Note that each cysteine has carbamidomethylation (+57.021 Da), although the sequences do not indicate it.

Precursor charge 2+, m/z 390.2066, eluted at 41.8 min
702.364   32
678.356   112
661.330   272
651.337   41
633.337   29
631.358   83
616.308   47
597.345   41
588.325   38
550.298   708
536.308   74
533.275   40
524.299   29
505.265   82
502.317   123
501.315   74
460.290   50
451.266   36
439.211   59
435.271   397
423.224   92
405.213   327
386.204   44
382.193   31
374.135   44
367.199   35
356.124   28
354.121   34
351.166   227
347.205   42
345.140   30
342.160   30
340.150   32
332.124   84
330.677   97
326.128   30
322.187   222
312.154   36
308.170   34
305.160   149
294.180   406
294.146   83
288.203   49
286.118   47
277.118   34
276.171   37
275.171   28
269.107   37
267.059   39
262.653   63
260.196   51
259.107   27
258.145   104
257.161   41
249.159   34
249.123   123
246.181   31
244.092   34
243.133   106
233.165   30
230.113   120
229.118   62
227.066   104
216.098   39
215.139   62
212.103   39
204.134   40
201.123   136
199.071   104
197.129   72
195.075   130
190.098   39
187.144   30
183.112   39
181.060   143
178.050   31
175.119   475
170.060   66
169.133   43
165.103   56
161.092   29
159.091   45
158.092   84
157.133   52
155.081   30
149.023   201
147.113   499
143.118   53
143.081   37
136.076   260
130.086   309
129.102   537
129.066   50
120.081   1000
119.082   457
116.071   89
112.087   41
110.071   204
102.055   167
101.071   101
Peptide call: TYPAATR
Assignment confidence: possible, 60%
Ion assignments: 112.087 (imm. R-NH3), 136.076 (imm. Y), 158.092 (y1-NH3), 175.119 (y1), 276.171 (y2), 330.677 (y6-H2O++), 347.205 (y3), 661.330 (y6-NH3), 678.356 (y6)

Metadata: The material is from Homo sapiens. The proteins underwent trypsin digestion. Precursors were fragmented using HCD; instrument: Q Exactive Plus.